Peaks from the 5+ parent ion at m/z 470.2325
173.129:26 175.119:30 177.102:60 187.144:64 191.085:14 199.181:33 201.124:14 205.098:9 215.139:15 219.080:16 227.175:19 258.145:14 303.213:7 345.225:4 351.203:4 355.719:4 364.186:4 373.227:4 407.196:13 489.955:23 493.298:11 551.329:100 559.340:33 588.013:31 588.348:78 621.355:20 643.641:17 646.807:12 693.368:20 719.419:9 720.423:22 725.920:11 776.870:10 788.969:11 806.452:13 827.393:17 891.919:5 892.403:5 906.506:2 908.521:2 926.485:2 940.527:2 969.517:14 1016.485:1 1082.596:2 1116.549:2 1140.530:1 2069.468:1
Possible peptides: {"GFTLFQTHENREHLVMMEK": "probable"}
PTMs: none; Molecular formula: C103H159N29O30S2; Calculated mass: 2346.1249 Da; Error: +0.5 ppm; Species: Mus musculus; Precursor neutral mass: 2346.126 Da; Order not shown by the fragments: G1-F2, T3-L4, F5-Q6, H8-R11, E12-M16, M17-K19
Marked peaks:
173.129 26 ?
175.119 30 ?
177.102 60 a2
187.144 64 ?
191.085 14 ?
199.181 33 ?
201.124 14 ?
205.098 9 b2
215.139 15 ?
219.080 16 ?
227.175 19 ?
258.145 14 y2-H2O
303.213 7 ?
345.225 4 ?
351.203 4 ?
355.719 4 ?
364.186 4 ?
373.227 4 ?
407.196 13 y3
489.955 23 ?
493.298 11 ?
551.329 100 ?
559.340 33 ?
588.013 31 ?
588.348 78 ?
621.355 20 ?
643.641 17 y15 3+
646.807 12 ?
693.368 20 ?
719.419 9 ?
720.423 22 ?
725.920 11 ?
776.870 10 y12 2+
788.969 11 ?
806.452 13 ?
827.393 17 y13 2+
891.919 5 ?
892.403 5 ?
906.506 2 ?
908.521 2 ?
926.485 2 ?
940.527 2 ?
969.517 14 ?
1016.485 1 y8
1082.596 2 ?
1116.549 2 ?
1140.530 1 ?
2069.468 1 ?
Further peaks fit a co-eluting peptide: LQSLYIDQFKR/3 at m/z 470.93, with 175.119 y1 | 303.213 y2 | 693.368 y5 | 806.452 y6 | 969.517 y7 | 1082.596 y8

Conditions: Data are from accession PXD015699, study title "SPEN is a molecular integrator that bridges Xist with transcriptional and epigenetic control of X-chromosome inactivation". The sample analysed here came from Mus musculus. Sample conditions: material: nuclear extract; extract: GFP-trap immunoprecipitate. Protease: trypsin. Data were collected with HCD fragmentation on Q Exactive HF-X.